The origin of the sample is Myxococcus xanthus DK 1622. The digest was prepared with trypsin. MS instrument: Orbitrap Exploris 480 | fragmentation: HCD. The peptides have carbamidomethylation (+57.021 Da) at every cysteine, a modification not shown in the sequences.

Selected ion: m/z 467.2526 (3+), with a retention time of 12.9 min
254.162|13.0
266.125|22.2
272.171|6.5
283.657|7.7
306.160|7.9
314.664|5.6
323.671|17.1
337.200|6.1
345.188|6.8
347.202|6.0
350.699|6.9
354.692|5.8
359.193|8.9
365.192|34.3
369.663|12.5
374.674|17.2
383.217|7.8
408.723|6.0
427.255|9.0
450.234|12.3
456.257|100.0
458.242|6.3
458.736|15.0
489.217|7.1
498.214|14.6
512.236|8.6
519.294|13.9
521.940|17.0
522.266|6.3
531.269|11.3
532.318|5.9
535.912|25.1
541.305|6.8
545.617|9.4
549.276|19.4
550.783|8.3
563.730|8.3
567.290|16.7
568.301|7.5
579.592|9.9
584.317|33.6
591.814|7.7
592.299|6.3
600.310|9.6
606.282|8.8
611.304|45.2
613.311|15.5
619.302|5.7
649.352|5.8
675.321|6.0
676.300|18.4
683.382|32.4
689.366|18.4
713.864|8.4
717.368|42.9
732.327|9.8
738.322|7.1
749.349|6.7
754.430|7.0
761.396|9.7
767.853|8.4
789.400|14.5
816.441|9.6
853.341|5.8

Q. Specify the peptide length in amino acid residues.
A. Length: 14 residues.

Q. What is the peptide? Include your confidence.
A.
1. AGHVPSPAVQPRPS, 99%

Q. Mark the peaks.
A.
456.257: y4
584.317: y5
683.382: y6
754.430: y7
266.125: b3
365.192: b4
549.276: b6
323.671: b7++
717.368: b8
359.193: b8++
816.441: b9
408.723: b9++
567.290: y5-NH3
283.657: y5-H2O++
531.269: b6-H2O
314.664: b7-H2O++
337.200: a4
254.162: PR internal

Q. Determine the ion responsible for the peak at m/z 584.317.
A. The peak at m/z 584.317 belongs to y5, i.e. the last 5 residues (QPRPS), charge 1+.

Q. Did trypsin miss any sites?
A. There are none.